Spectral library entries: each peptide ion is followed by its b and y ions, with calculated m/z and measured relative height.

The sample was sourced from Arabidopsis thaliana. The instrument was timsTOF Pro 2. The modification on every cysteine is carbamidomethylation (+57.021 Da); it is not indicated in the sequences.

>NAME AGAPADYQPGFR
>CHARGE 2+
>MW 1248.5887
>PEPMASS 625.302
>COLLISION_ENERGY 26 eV
m/z | abundance | ion
----- | ----- | -----
297.156 | 71 | b4+
476.262 | 71 | y4+
483.220 | 75 | b6+
604.320 | 53 | y5+
767.383 | 7 | y6+
774.342 | 40 | b8+
882.410 | 100 | y7+
953.448 | 67 | y8+
1050.500 | 58 | y9+
$$$$

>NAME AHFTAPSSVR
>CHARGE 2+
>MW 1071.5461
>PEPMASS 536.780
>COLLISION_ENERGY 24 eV
m/z | abundance | ion
----- | ----- | -----
361.219 | 24 | y3+
457.219 | 37 | b4+
528.257 | 50 | b5+
545.304 | 37 | y5+
616.341 | 56 | y6+
717.389 | 49 | y7+
864.457 | 100 | y8+
$$$$

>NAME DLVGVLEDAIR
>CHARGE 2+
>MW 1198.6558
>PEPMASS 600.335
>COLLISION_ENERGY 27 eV
m/z | abundance | ion
----- | ----- | -----
328.187 | 70 | b3+
385.208 | 10 | b4+
484.277 | 81 | b5+
603.310 | 47 | y5+
716.394 | 60 | y6+
815.462 | 100 | y7+
872.484 | 98 | y8+
971.552 | 83 | y9+
$$$$

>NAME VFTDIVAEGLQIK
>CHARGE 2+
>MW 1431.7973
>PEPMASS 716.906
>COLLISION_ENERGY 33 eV
m/z | abundance | ion
----- | ----- | -----
247.144 | 88 | b2+
260.197 | 44 | y2+
348.192 | 70 | b3+
388.255 | 64 | y3+
463.219 | 50 | b4+
558.361 | 73 | y5+
576.303 | 73 | b5+
675.371 | 39 | b6+
687.404 | 100 | y6+
746.408 | 32 | b7+
758.441 | 82 | y7+
857.509 | 88 | y8+
970.593 | 57 | y9+
1045.556 | 65 | b10+
1085.620 | 46 | y10+
1186.668 | 73 | y11+
1286.699 | 56 | b12+
$$$$

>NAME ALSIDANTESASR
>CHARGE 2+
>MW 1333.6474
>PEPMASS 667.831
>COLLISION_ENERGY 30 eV
m/z | abundance | ion
----- | ----- | -----
500.271 | 100 | b5+
571.309 | 68 | b6+
650.310 | 66 | y6+
764.353 | 62 | y7+
950.417 | 67 | y9+
1063.501 | 57 | y10+
1150.533 | 39 | y11+
$$$$

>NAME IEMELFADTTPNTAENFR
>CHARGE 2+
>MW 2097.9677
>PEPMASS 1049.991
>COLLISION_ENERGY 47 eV
m/z | abundance | ion
----- | ----- | -----
374.174 | 71 | b3+
503.217 | 29 | b4+
565.273 | 43 | y4+
616.301 | 46 | b5+
834.407 | 31 | b7+
948.453 | 100 | y8+
949.434 | 7 | b8+
1049.501 | 46 | y9+
1050.481 | 34 | b9+
1150.549 | 39 | y10+
1265.576 | 24 | y11+
1336.613 | 36 | y12+
1483.681 | 28 | y13+
$$$$